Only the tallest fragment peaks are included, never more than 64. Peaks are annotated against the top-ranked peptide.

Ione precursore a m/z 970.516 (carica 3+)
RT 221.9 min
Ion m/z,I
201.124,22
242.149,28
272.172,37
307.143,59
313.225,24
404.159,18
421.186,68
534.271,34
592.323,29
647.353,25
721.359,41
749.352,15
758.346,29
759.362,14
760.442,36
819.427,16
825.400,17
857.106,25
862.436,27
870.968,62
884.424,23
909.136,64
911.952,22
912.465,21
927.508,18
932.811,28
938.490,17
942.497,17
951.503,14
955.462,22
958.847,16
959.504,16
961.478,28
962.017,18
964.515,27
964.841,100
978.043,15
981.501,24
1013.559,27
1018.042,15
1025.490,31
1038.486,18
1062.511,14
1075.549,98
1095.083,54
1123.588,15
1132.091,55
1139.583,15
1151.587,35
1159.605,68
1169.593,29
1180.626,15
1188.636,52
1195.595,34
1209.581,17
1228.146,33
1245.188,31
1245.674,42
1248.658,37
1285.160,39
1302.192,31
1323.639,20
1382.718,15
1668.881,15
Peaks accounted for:
| m/z | ion |
|---|---|
| 307.143 | y2 |
| 421.186 | y3 |
| 534.271 | y4 |
| 647.353 | y5 |
| 760.442 | y6 |
| 870.968 | y15^2+ |
| 927.508 | y16^2+ |
| 978.043 | y17^2+ |
| 1013.559 | y18^2+ |
| 1095.083 | y19^2+ |
| 1159.605 | y20^2+ |
| 1228.146 | y21^2+ |
| 1285.160 | y22^2+ |
| 909.136 | y24^3+ |
| 932.811 | y25^3+ |
| 242.149 | b3 |
| 592.323 | b6 |
| 721.359 | b7 |
| 884.424 | b8 |
| 955.462 | b9 |
| 1169.593 | b11 |
| 911.952 | b17^2+ |
| 961.478 | b18^2+ |
| 1018.042 | b19^2+ |
| 1075.549 | b20^2+ |
| 1132.091 | b21^2+ |
| 1188.636 | b22^2+ |
| 1245.188 | b23^2+ |
| 1302.192 | b24^2+ |
| 404.159 | y3-17 |
| 1038.486 | b10-18 |
| 1151.587 | b11-18 |
| 1123.588 | b21-17^2+ |
| 964.515 | precursor-18^3+ |
| 964.841 | precursor-17^3+ |
Call: IAGVNHEYATIPGVREDVLDILLNC[Carbamidomethyl]K
Probability correct: 99%
Next best: none found
Chemical formula: C128H209N35O40S | Explained intensity: 68% | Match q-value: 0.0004

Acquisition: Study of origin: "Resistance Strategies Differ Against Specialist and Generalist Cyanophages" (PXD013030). Recorded for this sample: organism: Synechococcus; treatment: cyanophage infection. Protein digestion was performed with trypsin. Instrument: Q Exactive; fragmentation: HCD.